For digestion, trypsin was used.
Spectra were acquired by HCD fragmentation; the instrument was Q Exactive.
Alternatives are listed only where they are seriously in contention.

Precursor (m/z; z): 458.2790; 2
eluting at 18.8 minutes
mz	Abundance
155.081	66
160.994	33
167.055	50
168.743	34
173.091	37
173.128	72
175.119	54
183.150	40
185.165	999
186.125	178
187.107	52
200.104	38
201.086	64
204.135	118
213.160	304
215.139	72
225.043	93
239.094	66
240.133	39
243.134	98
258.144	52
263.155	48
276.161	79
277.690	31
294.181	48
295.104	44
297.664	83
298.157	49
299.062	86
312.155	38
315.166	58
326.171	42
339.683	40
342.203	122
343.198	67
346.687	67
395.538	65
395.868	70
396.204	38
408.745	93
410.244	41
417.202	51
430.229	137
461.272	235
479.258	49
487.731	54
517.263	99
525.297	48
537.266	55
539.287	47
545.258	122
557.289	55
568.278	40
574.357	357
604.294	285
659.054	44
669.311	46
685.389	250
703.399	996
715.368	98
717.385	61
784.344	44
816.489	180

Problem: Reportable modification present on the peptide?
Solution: No reportable modification.

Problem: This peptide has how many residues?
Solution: 8 residues long.

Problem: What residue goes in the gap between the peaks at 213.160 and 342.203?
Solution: The separation is 129.043, consistent with glutamate (E) at residue mass 129.043.

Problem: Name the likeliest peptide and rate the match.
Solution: VIELGKEK, probability 99%

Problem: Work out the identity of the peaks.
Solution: 461.272 -> y4 | 574.357 -> y5 | 703.399 -> y6 | 816.489 -> y7 | 408.745 -> y7 2+ | 213.160 -> b2 | 342.203 -> b3 | 258.144 -> y2-H2O | 685.389 -> y6-H2O | 343.198 -> y6-H2O 2+ | 185.165 -> a2 | 186.125 -> internal GK | 215.139 -> internal IE-CO | 243.134 -> internal IE | 315.166 -> internal GKE

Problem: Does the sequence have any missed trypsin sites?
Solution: 1, after K6.